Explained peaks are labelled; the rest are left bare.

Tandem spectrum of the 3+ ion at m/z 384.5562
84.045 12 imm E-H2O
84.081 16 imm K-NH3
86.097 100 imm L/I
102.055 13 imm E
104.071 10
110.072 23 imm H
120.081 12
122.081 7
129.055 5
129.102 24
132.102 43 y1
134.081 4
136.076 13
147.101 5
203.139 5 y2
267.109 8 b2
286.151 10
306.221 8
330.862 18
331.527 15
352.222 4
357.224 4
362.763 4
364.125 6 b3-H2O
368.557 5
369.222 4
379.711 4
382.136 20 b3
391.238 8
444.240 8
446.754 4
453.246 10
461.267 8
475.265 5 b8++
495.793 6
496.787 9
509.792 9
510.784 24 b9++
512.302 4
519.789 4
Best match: HEDIKRGLAL (very likely)
Modifications: none | Chemical formula: C50H86N16O15 | Monoisotopic mass: 1150.6459 Da | Precursor error: +0.8 ppm | Bond coverage: 4 of 9 | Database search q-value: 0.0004 | Species: Homo sapiens | Order not shown by the fragments: H1-E2, I4-L8

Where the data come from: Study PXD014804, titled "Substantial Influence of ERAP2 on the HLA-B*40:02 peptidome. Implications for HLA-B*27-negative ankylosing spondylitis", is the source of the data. The sample material stems from Homo sapiens. The sample: strain: HMy2.C1R transfected with HLA-B*40:02; material: B lymphoblastoid cells; extract: HLA class I-bound peptides (W6/32 immunoaffinity, acid elution). Note that the peptides were measured with no protease digestion. MS/MS on Q Exactive, fragmentation by HCD.